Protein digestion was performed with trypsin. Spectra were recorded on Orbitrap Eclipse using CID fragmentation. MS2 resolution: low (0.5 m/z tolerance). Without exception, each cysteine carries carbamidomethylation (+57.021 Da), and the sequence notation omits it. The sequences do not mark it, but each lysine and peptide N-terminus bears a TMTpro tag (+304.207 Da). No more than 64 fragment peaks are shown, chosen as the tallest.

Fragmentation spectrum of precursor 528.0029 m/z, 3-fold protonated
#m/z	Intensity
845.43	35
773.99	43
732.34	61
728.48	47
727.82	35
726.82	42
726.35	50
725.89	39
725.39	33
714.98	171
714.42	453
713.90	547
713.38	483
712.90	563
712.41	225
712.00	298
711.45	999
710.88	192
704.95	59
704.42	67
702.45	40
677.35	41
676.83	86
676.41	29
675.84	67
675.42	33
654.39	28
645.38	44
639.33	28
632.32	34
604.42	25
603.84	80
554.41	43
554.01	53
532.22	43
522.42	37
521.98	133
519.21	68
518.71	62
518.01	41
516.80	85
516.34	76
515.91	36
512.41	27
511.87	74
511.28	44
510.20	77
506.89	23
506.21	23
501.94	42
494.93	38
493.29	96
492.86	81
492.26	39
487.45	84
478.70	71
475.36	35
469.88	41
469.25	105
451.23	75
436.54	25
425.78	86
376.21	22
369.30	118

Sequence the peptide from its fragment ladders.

The precursor appears at m/z 528.0029 with charge 3+; its neutral mass is 1580.987 Da.

y series read C-terminus first; origin at water plus a proton (19.018):
y? 376.21: +357.19 = a gap, not read here
y? 475.36: +99.15 = V
y? 532.22: +56.86 = G
y? 645.38: +113.16 = L/I
y? 732.34: +86.96 = S
y? 845.43: +113.09 = L/I
Remaining mass between the last y ion and MH+: 736.56 = K(+304.21) with the terminal +304.21

What the steps support is KLSLGV[gap 357.19]; they leave the rest open. Mass does not tell L from I, so L stands for either.

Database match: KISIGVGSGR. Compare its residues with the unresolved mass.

The gap of 357.19 is GSGR, calculated 357.176.
Total: 1580.986 Da calculated, 1580.987 Da from the precursor.

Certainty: secure, 99%
Peak labels: b1^2+ (369.30); y4 (376.21); b2^2+ (425.78); b3^2+ (469.25); y5 (475.36); p-H2O^3+ (521.98); y6 (532.22); b6^2+ (603.84); y7 (645.38); y8 (732.34); y9 (845.43)